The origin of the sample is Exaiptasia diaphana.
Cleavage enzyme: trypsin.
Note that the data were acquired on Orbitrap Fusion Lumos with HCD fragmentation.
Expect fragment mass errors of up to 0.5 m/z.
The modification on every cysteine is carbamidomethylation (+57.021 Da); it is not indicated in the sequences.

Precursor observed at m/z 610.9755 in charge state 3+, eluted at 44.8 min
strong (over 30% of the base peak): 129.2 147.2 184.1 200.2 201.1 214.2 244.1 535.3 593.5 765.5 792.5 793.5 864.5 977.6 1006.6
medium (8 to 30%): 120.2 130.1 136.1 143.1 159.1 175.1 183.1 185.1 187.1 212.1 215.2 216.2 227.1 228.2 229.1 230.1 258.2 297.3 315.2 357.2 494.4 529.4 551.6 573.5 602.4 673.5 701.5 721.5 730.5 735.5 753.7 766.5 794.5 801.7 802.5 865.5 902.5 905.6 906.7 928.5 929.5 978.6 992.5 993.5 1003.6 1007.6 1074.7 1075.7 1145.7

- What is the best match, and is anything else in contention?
  1) NNPCSLAATTAHVSLFK (prob. 0.99)

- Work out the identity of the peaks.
  147.2 y1; 494.4 y4; 593.5 y5; 297.3 y5^2+; 730.5 y6; 801.7 y7; 902.5 y8; 1003.6 y9; 1074.7 y10; 1145.7 y11; 573.5 y11^2+; 673.5 y13^2+; 753.7 y14^2+; 535.3 y15^3+; 551.6 b11^2+; 129.2 y1-H2O; 212.1 b2-NH3; 120.2 immonium F

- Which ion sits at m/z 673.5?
  Peak m/z 673.5 -> y13^2+: the last 13 residues (SLAATTAHVSLFK), charge 2+.

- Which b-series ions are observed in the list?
  b11.

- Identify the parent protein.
  Uncharacterized protein (A0A913XY70), residues 289 to 305; the same sequence is also encoded elsewhere (other genes: 1).

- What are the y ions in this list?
  y1, y4, y5, y6, y7, y8, y9, y10, y11, y13, y14 and y15.